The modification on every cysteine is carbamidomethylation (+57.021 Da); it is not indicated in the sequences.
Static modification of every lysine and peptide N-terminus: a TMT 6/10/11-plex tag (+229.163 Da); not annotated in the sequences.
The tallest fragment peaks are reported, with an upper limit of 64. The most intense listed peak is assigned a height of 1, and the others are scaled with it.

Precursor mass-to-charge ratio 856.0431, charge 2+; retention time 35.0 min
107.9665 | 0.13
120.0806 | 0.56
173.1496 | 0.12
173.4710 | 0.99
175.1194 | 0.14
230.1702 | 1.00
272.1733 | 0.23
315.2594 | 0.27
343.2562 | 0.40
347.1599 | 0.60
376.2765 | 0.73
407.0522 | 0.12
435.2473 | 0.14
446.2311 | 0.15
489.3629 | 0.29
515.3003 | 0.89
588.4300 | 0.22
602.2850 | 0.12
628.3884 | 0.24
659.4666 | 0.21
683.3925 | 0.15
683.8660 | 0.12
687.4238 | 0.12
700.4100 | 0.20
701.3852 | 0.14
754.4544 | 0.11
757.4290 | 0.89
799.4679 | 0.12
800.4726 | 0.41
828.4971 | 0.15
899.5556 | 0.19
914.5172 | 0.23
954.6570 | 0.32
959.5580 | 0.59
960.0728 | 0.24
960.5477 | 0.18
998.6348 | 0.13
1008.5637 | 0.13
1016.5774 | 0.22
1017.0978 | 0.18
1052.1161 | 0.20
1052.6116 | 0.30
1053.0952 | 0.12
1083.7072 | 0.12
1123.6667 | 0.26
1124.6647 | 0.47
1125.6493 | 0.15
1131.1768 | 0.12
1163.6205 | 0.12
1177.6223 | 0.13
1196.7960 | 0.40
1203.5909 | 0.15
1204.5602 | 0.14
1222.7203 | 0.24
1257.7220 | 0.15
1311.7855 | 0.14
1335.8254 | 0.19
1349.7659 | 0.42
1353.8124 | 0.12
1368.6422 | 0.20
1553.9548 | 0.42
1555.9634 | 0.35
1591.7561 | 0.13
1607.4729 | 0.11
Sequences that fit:
1. LGDLEVPVAVLK - 0.99
Modifications: only the fixed ones; Cleavages seen: 9 of 11; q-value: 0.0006; Protein match: Ion transport domain-containing protein (CHLRE_10g434600v5, A0A2K3DA34); Location: 1293-1304; Species: Chlamydomonas reinhardtii; Neutral mass: 1710.072 Da; Termini: one end was not made by the enzyme; Order not shown by the fragments: V6-V8
Annotation:
mz,ion
230.1702,cleaved tag
315.2594,a1
343.2562,b1
376.2765,y1
489.3629,y2
515.3003,b3
588.4300,y3
628.3884,b4
659.4666,y4
757.4290,b5
954.6570,y7
1052.6116,b8
1083.7072,y8
1123.6667,b9
1196.7960,y9
1222.7203,b10
1311.7855,y10
1335.8254,b11

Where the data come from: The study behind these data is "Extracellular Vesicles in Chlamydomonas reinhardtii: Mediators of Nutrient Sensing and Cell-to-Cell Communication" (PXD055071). Material from Chlamydomonas reinhardtii was analysed. Sample conditions: material: extracellular vesicles from culture medium. Proteins were proteolysed with trypsin. Setup: Orbitrap Fusion, HCD.